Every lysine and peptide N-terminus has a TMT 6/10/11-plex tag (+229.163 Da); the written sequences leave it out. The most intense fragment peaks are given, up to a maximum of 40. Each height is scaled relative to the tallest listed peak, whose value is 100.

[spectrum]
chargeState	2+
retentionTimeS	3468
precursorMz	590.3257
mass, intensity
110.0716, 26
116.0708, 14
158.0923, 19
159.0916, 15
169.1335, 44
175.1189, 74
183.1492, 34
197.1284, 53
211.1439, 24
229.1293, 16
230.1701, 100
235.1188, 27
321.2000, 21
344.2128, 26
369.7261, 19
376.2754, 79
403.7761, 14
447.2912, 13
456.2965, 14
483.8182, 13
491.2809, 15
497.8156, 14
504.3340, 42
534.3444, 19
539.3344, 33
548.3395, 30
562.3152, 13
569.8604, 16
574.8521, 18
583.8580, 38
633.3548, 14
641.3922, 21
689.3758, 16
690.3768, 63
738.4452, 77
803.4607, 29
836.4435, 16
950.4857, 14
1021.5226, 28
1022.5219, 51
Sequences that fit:
#1 NFAAGIMAR (99%)
Formula: C49[13C]4H87N14[15N]O13S | Theoretical neutral mass: 1178.6433 Da | Precursor mass error: -5.5 ppm | Share of listed intensity explained: 33% | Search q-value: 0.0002 | Neutral mass: 1178.637 Da
Annotated peaks: 158.0923 (y1-17); 175.1189 (y1); 229.1293 (y2-17); 230.1701 (intact tag); 344.2128 (b1); 491.2809 (b2); 562.3152 (b3); 633.3548 (b4); 689.3758 (y7); 690.3768 (b5); 803.4607 (b6); 836.4435 (y8)

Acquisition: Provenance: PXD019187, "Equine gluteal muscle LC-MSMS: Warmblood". Source organism: Equus caballus. Recorded for this sample: strain: Warmblood; material: gluteus medius muscle; mixed groups: myofibrillar myopathy and control horses in one TMT10 set; extract: RIPA buffer protein extract, tryptic peptides. Proteins were subjected to digestion with trypsin. Acquisition was done on Q Exactive HF.